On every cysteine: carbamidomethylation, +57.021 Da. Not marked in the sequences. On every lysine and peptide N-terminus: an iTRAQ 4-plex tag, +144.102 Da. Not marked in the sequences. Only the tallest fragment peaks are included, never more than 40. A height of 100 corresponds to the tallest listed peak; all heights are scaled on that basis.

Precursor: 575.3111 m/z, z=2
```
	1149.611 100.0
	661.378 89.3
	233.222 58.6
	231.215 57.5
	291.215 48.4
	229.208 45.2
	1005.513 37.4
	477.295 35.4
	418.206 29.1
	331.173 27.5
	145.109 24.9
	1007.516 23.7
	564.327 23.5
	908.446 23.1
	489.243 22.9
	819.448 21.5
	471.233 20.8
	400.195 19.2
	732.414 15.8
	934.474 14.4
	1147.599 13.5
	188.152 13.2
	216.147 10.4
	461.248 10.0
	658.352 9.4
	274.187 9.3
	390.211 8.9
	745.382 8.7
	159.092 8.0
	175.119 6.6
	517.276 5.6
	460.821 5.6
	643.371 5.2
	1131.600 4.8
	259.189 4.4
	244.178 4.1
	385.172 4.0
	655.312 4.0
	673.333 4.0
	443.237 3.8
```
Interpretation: ADSAPSWK, probability 99%
Modified residues: only the fixed ones | Calculated monoisotopic mass: 1148.6070 Da | Share of listed intensity explained: 64% | Neutral mass: 1148.608 Da
Assigned peaks:
```
	1149.611 100.0 [prec]
	661.378 89.3 [y4]
	233.222 58.6 [unassigned]
	231.215 57.5 [unassigned]
	291.215 48.4 [y1]
	229.208 45.2 [unassigned]
	1005.513 37.4 [unassigned]
	477.295 35.4 [y2]
	418.206 29.1 [b3]
	331.173 27.5 [b2]
	145.109 24.9 [whole tag]
	1007.516 23.7 [unassigned]
	564.327 23.5 [y3]
	908.446 23.1 [unassigned]
	489.243 22.9 [b4]
	819.448 21.5 [y6]
	471.233 20.8 [b4-H2O]
	400.195 19.2 [b3-H2O]
	732.414 15.8 [y5]
	934.474 14.4 [y7]
	1147.599 13.5 [unassigned]
	188.152 13.2 [a1]
	216.147 10.4 [b1]
	461.248 10.0 [a4]
	658.352 9.4 [unassigned]
	274.187 9.3 [y1-NH3]
	390.211 8.9 [a3]
	745.382 8.7 [unassigned]
	159.092 8.0 [imm. W]
	175.119 6.6 [unassigned]
	517.276 5.6 [unassigned]
	460.821 5.6 [unassigned]
	643.371 5.2 [y4-H2O]
	1131.600 4.8 [unassigned]
	259.189 4.4 [unassigned]
	244.178 4.1 [unassigned]
	385.172 4.0 [unassigned]
	655.312 4.0 [b6-H2O]
	673.333 4.0 [b6]
	443.237 3.8 [unassigned]
```

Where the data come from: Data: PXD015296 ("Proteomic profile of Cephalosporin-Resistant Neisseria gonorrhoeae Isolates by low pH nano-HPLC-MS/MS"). The sample was prepared from Neisseria gonorrhoeae. The study compares the whole-cell proteomes of three extended-spectrum cephalosporin-resistant Neisseria gonorrhoeae clinical isolates with the susceptible reference strain ATCC 49226 to explore resistance mechanisms. All four strains were labelled with iTRAQ 4plex, mixed, and fractionated by high-pH reversed-phase chromatography before low-pH nano-LC-MS/MS. For digestion, trypsin was used. Instrument used: Q Exactive.